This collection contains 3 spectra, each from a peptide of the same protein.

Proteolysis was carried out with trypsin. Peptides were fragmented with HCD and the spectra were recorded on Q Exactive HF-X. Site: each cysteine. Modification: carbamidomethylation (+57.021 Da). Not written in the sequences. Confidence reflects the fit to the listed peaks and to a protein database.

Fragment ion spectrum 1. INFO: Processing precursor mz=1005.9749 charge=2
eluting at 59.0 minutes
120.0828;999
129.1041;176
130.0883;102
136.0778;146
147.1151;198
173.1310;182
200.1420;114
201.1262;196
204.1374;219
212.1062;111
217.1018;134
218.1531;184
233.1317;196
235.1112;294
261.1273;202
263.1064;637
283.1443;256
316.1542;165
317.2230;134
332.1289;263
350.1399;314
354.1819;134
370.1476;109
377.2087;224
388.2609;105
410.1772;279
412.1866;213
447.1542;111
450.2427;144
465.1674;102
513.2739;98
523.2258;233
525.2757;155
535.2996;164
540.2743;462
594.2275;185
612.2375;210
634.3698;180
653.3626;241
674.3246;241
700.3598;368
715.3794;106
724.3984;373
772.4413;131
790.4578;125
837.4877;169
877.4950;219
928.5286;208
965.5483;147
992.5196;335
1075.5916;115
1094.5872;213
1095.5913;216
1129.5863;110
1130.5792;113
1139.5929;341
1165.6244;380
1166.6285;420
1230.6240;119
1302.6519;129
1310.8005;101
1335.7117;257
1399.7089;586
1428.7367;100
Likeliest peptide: FDFSDPYFDSGVVM(ox)AVAK
Match confidence: 0.99
Alternative assignments: none
Ions assigned:
120.0828;999 "imm(F)"
129.1041;176 "y1-H2O"
130.0883;102 "y1-NH3"
136.0778;146 "imm(Y)"
147.1151;198 "y1"
173.1310;182 "n/a"
200.1420;114 "y2-H2O"
201.1262;196 "y2-NH3"
204.1374;219 "n/a"
212.1062;111 "n/a"
217.1018;134 "n/a"
218.1531;184 "y2"
233.1317;196 "internal-PY-CO"
235.1112;294 "a2"
261.1273;202 "internal-PY"
263.1064;637 "b2"
283.1443;256 "n/a"
316.1542;165 "n/a"
317.2230;134 "y3"
332.1289;263 "internal-DFS-H2O"
350.1399;314 "internal-DFS"
354.1819;134 "n/a"
370.1476;109 "n/a"
377.2087;224 "n/a"
388.2609;105 "y4"
410.1772;279 "b3"
412.1866;213 "n/a"
447.1542;111 "n/a"
450.2427;144 "n/a"
465.1674;102 "internal-DFSD"
513.2739;98 "n/a"
523.2258;233 "internal-DPYF"
525.2757;155 "n/a"
535.2996;164 "y5"
540.2743;462 "n/a"
594.2275;185 "b5-H2O"
612.2375;210 "b5"
634.3698;180 "y6"
653.3626;241 "n/a"
674.3246;241 "n/a"
700.3598;368 "y13²⁺"
715.3794;106 "n/a"
724.3984;373 "n/a"
772.4413;131 "n/a"
790.4578;125 "y8"
837.4877;169 "n/a"
877.4950;219 "y9"
928.5286;208 "y10-CH4SO"
965.5483;147 "n/a"
992.5196;335 "y10"
1075.5916;115 "y11-CH4SO"
1094.5872;213 "n/a"
1095.5913;216 "n/a"
1129.5863;110 "n/a"
1130.5792;113 "n/a"
1139.5929;341 "y11"
1165.6244;380 "n/a"
1166.6285;420 "n/a"
1230.6240;119 "n/a"
1302.6519;129 "y12"
1310.8005;101 "n/a"
1335.7117;257 "y13-CH4SO"
1399.7089;586 "y13"
1428.7367;100 "n/a"

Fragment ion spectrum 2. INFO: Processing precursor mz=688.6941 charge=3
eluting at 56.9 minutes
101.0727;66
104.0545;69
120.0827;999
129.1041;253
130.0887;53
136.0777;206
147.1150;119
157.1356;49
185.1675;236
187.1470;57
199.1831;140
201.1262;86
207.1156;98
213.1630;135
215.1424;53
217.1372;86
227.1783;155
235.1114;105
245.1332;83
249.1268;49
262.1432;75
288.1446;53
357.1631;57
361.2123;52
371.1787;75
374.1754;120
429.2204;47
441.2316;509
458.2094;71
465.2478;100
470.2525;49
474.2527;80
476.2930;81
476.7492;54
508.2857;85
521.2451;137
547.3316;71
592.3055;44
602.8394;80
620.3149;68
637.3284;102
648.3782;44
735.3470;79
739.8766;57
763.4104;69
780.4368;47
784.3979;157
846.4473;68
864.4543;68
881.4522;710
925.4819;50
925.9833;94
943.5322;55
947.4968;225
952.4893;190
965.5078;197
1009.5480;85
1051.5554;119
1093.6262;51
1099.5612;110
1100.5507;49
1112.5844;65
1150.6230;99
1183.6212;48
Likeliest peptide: KYAIATDTTFAPFEFVDK
Match confidence: 0.99
Alternative assignments: none
Ions assigned:
101.0727;66 "n/a"
104.0545;69 "n/a"
120.0827;999 "imm(F)"
129.1041;253 "y1-H2O"
130.0887;53 "y1-NH3"
136.0777;206 "imm(Y)"
147.1150;119 "y1"
157.1356;49 "n/a"
185.1675;236 "n/a"
187.1470;57 "n/a"
199.1831;140 "n/a"
201.1262;86 "n/a"
207.1156;98 "internal-YA-CO"
213.1630;135 "n/a"
215.1424;53 "n/a"
217.1372;86 "internal-PF-CO"
227.1783;155 "n/a"
235.1114;105 "internal-YA"
245.1332;83 "internal-PF"
249.1268;49 "internal-TF"
262.1432;75 "y2"
288.1446;53 "n/a"
357.1631;57 "n/a"
361.2123;52 "y3"
371.1787;75 "n/a"
374.1754;120 "internal-PFE"
429.2204;47 "n/a"
441.2316;509 "y7²⁺"
458.2094;71 "n/a"
465.2478;100 "n/a"
470.2525;49 "n/a"
474.2527;80 "b9-H2O²⁺"
476.2930;81 "b4"
476.7492;54 "y8²⁺"
508.2857;85 "y4"
521.2451;137 "internal-PFEF"
547.3316;71 "b5"
592.3055;44 "b11²⁺"
602.8394;80 "n/a"
620.3149;68 "internal-PFEFV"
637.3284;102 "y5"
648.3782;44 "b6"
735.3470;79 "internal-PFEFVD"
739.8766;57 "n/a"
763.4104;69 "b7"
780.4368;47 "n/a"
784.3979;157 "y6"
846.4473;68 "b8-H2O"
864.4543;68 "b8"
881.4522;710 "y7"
925.4819;50 "n/a"
925.9833;94 "n/a"
943.5322;55 "n/a"
947.4968;225 "b9-H2O"
952.4893;190 "y8"
965.5078;197 "b9"
1009.5480;85 "n/a"
1051.5554;119 "n/a"
1093.6262;51 "n/a"
1099.5612;110 "y9"
1100.5507;49 "n/a"
1112.5844;65 "b10"
1150.6230;99 "n/a"
1183.6212;48 "b11"

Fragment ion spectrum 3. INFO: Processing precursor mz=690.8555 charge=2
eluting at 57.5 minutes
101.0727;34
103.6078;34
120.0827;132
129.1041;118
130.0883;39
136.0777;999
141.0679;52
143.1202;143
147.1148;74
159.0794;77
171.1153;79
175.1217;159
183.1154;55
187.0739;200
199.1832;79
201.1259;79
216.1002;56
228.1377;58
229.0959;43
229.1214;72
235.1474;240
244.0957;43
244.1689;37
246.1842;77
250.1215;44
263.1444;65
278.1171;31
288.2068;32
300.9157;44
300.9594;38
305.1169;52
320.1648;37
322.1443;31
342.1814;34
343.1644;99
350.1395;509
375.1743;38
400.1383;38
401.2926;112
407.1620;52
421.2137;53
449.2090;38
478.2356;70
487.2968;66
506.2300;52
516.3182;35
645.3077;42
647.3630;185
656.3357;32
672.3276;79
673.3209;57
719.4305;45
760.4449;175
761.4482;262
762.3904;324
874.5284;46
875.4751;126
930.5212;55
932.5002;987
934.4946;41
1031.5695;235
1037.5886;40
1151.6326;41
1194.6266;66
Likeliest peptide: GEYVGIDMDLLR
Match confidence: 0.99
Alternative assignments: none
Ions assigned:
101.0727;34 "n/a"
103.6078;34 "n/a"
120.0827;132 "n/a"
129.1041;118 "n/a"
130.0883;39 "n/a"
136.0777;999 "imm(Y)"
141.0679;52 "n/a"
143.1202;143 "internal-GI-CO"
147.1148;74 "n/a"
159.0794;77 "a2"
171.1153;79 "internal-GI"
175.1217;159 "y1"
183.1154;55 "n/a"
187.0739;200 "b2"
199.1832;79 "n/a"
201.1259;79 "internal-ID-CO"
216.1002;56 "n/a"
228.1377;58 "n/a"
229.0959;43 "n/a"
229.1214;72 "internal-ID"
235.1474;240 "internal-YV-CO"
244.0957;43 "n/a"
244.1689;37 "n/a"
246.1842;77 "n/a"
250.1215;44 "n/a"
263.1444;65 "internal-YV"
278.1171;31 "n/a"
288.2068;32 "y2"
300.9157;44 "n/a"
300.9594;38 "n/a"
305.1169;52 "n/a"
320.1648;37 "internal-YVG"
322.1443;31 "a3"
342.1814;34 "n/a"
343.1644;99 "n/a"
350.1395;509 "b3"
375.1743;38 "n/a"
400.1383;38 "n/a"
401.2926;112 "y3"
407.1620;52 "n/a"
421.2137;53 "a4"
449.2090;38 "b4"
478.2356;70 "a5"
487.2968;66 "n/a"
506.2300;52 "b5"
516.3182;35 "y4"
645.3077;42 "n/a"
647.3630;185 "y5"
656.3357;32 "n/a"
672.3276;79 "n/a"
673.3209;57 "n/a"
719.4305;45 "n/a"
760.4449;175 "n/a"
761.4482;262 "n/a"
762.3904;324 "y6"
874.5284;46 "n/a"
875.4751;126 "y7"
930.5212;55 "n/a"
932.5002;987 "y8"
934.4946;41 "n/a"
1031.5695;235 "y9"
1037.5886;40 "n/a"
1151.6326;41 "n/a"
1194.6266;66 "y10"

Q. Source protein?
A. Glutamine ABC transporter substrate-binding protein GlnH (BTBSAS_90038, A0A1D2L6T5, Brochothrix thermosphacta).

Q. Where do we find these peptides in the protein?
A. GEYVGIDMDLLR (52-63), KYAIATDTTFAPFEFVDK (269-286), FDFSDPYFDSGVVMAVAK (345-362).

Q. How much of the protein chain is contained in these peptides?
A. 7% coverage, from 48 of 720 residues.